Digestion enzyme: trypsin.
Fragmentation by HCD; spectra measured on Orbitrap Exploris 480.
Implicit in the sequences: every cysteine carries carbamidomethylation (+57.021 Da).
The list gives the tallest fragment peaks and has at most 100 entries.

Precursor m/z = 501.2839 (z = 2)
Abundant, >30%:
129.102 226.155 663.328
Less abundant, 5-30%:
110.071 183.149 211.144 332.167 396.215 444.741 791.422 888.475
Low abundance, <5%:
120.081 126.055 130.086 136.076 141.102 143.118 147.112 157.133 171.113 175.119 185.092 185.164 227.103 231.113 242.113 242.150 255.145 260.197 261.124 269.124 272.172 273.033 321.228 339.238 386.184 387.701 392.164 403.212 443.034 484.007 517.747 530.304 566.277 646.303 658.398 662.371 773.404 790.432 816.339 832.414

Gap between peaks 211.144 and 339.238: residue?
The residue matching the gap of 128.094 is lysine (K), residue mass 128.095.

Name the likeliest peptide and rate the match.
{"LPKPYMPR": 0.99}

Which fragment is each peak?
{"136.076": "Imm-Y", "175.119": "y1", "183.149": "a2", "211.144": "b2", "226.155": "internal-PK", "255.145": "y2-NH3", "261.124": "internal-PY", "272.172": "y2", "321.228": "b3-H2O", "332.167": "y5^2", "339.238": "b3", "386.184": "y3-NH3", "387.701": "y6-NH3^2", "392.164": "internal-PYM", "396.215": "y6^2", "403.212": "y3", "444.741": "y7^2", "566.277": "y4", "646.303": "y5-NH3", "663.328": "y5", "791.422": "y6", "888.475": "y7"}